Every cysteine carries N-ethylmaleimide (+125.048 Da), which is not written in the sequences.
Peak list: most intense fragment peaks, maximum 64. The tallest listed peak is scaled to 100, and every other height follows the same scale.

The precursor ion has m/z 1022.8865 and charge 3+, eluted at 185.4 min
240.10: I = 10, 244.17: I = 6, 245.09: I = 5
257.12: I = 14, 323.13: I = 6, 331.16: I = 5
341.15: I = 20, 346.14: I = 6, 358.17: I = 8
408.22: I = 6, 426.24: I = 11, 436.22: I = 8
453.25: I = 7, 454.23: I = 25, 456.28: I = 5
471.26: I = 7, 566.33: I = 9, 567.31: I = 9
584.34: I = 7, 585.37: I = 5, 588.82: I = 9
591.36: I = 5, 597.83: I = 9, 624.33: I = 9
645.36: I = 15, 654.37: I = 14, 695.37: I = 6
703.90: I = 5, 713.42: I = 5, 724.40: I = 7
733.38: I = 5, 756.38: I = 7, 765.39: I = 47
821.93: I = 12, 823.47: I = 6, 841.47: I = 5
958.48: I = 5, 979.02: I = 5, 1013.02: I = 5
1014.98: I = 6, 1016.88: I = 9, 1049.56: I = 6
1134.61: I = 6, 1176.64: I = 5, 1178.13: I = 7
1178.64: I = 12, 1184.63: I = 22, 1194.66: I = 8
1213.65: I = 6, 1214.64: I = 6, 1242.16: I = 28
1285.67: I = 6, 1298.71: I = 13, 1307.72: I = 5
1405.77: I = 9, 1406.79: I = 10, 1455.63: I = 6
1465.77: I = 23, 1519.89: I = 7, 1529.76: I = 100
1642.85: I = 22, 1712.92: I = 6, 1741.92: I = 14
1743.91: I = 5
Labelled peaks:
y2 +PK 244.17
y12 1184.63
y13 +T 1285.67
y15 +PM[Oxidation] 1529.76
y15++ 765.39
y16 +L 1642.85
y16++ 821.93
y17 +V 1741.92
y21++ 1049.56
y23++ +GI 1134.61
y24++ +S 1178.13
y25++ +A 1213.65
y26++ +G 1242.16
y27++ +L 1298.71
y29++ +TL 1405.77
b2 +QQ 257.12
b3 +T 358.17
b4 +L 471.26
b5 +L 584.34
y7-NH3 724.40
y15-CH4SO 1465.77
y15-CH4SO++ 733.38
y15-H2O++ 756.38
b2-NH3 240.10
b3-NH3 341.15
b4-H2O 453.25
b4-NH3 454.23
b5-H2O 566.33
b5-NH3 567.31
b6-NH3 624.33
b7-NH3 695.37
b13-H2O 1194.66
b14-H2O 1307.72
b16-H2O 1519.89
precursor-H2O+++ 1016.88
internal-PM[Oxidation] 245.09
internal-PM[Oxidation]T 346.14
internal-QTLL 456.28
y24++ isotope 1178.64
Best candidate: QQTLLGASGIAATIVLPM[Oxidation]TPTSASQSGPKPK - strong, 90%
Modified residues: oxidation on M18 | Elemental formula: C133H228N36O44S | Precursor mass error: -1.8 ppm | Explained intensity: 76% | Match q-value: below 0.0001 | Species: Drosophila melanogaster | Neutral mass: 3065.638 Da | Stretches of unproven order: G9-I10, A11-I14, P17-M18, P20-K29, P30-K31

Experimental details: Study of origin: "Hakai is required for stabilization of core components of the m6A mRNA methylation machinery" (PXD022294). The sample was sourced from Drosophila melanogaster. Recorded for this sample: strain: S2R+; material: cells; genotype: control knockdown (lacZ dsRNA). Proteins were subjected to digestion with trypsin. Data were collected with HCD fragmentation on Q Exactive Plus.